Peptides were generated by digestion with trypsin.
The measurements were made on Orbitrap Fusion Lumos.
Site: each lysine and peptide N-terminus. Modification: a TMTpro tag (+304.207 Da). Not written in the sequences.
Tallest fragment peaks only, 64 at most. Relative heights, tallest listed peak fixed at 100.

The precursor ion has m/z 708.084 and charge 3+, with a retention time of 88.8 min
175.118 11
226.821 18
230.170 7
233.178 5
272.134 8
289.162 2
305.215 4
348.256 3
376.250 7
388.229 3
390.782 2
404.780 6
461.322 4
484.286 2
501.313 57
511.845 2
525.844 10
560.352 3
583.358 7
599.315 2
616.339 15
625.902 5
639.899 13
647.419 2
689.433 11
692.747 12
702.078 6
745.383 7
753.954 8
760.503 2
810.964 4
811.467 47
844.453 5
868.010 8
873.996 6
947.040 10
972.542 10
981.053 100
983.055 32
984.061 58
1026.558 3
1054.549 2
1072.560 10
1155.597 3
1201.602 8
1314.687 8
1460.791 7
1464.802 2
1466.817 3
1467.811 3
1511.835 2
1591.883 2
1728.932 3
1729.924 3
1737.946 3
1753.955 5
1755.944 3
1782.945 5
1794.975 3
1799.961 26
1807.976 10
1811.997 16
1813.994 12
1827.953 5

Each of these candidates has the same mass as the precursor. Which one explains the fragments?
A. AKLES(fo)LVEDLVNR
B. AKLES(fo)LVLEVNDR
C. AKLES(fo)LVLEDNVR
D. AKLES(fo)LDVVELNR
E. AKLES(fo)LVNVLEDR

A: AKLES(fo)LVEDLVNR. Matches (b and y ions) = 21 for A, 14 for B, 16 for C, 13 for D and 14 for E.

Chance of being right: 90%
Fragment ions: 175.118 y1, 272.134 y2-NH3, 289.162 y2, 305.215 tag ion, 348.256 a1, 376.250 b1, 388.229 y3, 404.780 b2++, 461.322 b3++, 484.286 y4-NH3, 501.313 y4, 525.844 b4++, 583.358 b5++, 599.315 y5-NH3, 616.339 y5, 639.899 b6++, 689.433 b7++, 702.078 parent-H2O+++, 745.383 y6, 753.954 b8++, 811.467 b9++, 844.453 y7, 868.010 b10++, 873.996 y12++, 1054.549 y9-H2O, 1072.560 y9, 1201.602 y10, 1314.687 y11